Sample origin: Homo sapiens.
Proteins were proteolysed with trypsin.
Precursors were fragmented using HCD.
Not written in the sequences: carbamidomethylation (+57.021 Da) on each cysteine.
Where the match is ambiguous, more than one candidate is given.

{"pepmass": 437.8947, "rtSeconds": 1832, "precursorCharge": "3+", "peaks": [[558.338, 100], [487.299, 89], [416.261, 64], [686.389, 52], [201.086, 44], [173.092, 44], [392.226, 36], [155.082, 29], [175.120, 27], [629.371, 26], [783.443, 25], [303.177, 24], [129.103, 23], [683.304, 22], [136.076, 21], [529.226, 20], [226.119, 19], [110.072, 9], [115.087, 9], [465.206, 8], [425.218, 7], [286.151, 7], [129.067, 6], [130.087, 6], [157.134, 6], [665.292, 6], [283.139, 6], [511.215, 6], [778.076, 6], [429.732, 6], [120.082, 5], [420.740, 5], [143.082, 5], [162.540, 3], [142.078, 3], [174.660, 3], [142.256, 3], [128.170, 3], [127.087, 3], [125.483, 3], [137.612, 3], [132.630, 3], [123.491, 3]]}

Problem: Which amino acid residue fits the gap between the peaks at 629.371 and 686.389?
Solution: A difference of 57.018 is observed; it matches glycine (G), residue mass 57.021.

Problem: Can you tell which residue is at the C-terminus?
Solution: Arginine, R.

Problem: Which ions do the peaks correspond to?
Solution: 175.120: y1 | 303.177: y2 | 416.261: y3 | 487.299: y4 | 558.338: y5 | 629.371: y6 | 686.389: y7 | 783.443: y8 | 392.226: y8++ | 420.740: y9++ | 201.086: b2 | 529.226: b6 | 683.304: b8 | 286.151: y2-NH3 | 511.215: b6-H2O | 665.292: b8-H2O | 173.092: a2 | 115.087: int. AA-CO | 127.087: int. GP-CO | 129.067: int. AG | 143.082: int. AA | 155.082: int. GP | 226.119: int. AGP | 283.139: int. AGPG

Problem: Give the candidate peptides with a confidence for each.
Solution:
1) AEEAAGPGAAALQR | firm

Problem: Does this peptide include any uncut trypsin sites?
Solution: The peptide contains none.

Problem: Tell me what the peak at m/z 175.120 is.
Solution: The signal at m/z 175.120 corresponds to y1, namely the last residue (R), charge 1+.

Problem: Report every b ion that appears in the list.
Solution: b2, b6 and b8.